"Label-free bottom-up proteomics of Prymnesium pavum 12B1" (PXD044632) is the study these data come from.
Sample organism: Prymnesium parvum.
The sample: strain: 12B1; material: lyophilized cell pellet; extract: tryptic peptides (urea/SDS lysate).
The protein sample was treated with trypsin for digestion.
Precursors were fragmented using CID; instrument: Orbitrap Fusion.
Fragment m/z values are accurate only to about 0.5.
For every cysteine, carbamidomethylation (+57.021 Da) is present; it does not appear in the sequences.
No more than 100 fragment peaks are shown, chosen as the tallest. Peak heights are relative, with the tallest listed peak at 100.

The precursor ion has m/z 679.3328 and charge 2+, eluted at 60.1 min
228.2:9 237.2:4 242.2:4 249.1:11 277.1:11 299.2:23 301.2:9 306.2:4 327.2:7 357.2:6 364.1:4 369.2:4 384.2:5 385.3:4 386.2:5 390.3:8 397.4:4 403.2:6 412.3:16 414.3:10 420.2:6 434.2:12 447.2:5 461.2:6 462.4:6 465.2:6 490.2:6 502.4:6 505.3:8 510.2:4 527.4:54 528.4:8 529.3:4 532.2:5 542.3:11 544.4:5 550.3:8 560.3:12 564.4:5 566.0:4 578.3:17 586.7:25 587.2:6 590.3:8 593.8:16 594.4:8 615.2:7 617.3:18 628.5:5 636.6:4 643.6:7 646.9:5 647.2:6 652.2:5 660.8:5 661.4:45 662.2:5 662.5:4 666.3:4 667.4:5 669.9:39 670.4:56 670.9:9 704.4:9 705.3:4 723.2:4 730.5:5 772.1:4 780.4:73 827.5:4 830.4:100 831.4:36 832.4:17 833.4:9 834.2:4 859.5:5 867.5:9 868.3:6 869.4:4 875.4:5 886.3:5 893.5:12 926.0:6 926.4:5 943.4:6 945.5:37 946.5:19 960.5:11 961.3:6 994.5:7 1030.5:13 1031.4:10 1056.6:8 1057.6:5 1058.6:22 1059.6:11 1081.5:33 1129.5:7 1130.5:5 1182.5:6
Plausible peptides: {"FESTIYDVQQK": 0.99}
Molecular formula: C61H92N14O21; Calculated monoisotopic mass: 1356.6561 Da; Mass error: -3.8 ppm; Matched intensity: 25%; Backbone bonds with an ion: 7 of 10; Source protein: Growth arrest-specific protein 8 domain-containing protein (AB1Y20_016552, A0AB34ICU0); Species: Prymnesium parvum; Neutral mass: 1356.651 Da
Fragment ions:
a2	249.1
b2	277.1
b3	364.1
y3-NH3	386.2
y3	403.2
b4-H2O	447.2
b4	465.2
y4	502.4
a5	550.3
b5-H2O	560.3
b5	578.3
y5	617.3
precursor-H2O²⁺	670.4
b6-H2O	723.2
y6	780.4
y7-H2O	875.4
y7	893.5
y8	994.5
y9	1081.5